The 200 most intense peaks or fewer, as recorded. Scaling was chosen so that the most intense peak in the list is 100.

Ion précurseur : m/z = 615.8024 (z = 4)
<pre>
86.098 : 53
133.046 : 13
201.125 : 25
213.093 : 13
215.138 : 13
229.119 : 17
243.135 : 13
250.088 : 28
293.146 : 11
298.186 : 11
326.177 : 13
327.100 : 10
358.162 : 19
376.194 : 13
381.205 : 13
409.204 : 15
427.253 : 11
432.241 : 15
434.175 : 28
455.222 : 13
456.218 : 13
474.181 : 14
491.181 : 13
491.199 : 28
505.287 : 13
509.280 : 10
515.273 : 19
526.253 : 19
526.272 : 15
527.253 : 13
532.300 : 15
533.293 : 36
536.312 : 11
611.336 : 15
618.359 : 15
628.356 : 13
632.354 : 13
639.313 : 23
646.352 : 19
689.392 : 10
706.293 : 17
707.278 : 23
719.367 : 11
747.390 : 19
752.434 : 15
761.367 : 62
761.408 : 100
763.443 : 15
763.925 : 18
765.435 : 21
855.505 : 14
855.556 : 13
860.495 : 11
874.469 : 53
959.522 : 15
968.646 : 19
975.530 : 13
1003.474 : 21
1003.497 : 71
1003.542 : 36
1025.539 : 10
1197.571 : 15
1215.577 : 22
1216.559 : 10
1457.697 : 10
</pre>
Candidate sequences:
  RFQTIDIEPDIEALLSQGPSC(+57.02)A | 0.99
Modifications: carbamidomethylation on C21
Chemical formula: C106H170N28O37S
Bonds covered: 9 of 21
Protein's organism: Homo sapiens
Measured neutral mass: 2459.180 Da
Fragment ions:
| m/z | ion |
|---|---|
| 86.098 | immonium L/I |
| 133.046 | immonium C(cam) |
| 201.125 | internal LS |
| 229.119 | internal ID |
| 243.135 | internal IE |
| 250.088 | y2 |
| 326.177 | internal PDI |
| 358.162 | internal DIE |
| 381.205 | b6++ |
| 432.241 | b3 |
| 434.175 | y4 |
| 455.222 | internal DIEP |
| 491.199 | y5 |
| 515.273 | b4-H2O |
| 526.253 | internal PDIEA |
| 527.253 | internal PDIEA 13C |
| 533.293 | b4 |
| 628.356 | b5-H2O |
| 706.293 | y7 |
| 761.408 | b6 |
| 1003.497 | y10 |
| 1003.542 | b8 |
| 1457.697 | y14 |

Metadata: Derived from Homo sapiens. Recorded for this sample: strain: 201B7 induced pluripotent stem cell line (passage 32); material: cell lysate tryptic digest. Cleavage enzyme: trypsin. Analysis was carried out on TripleTOF 5600.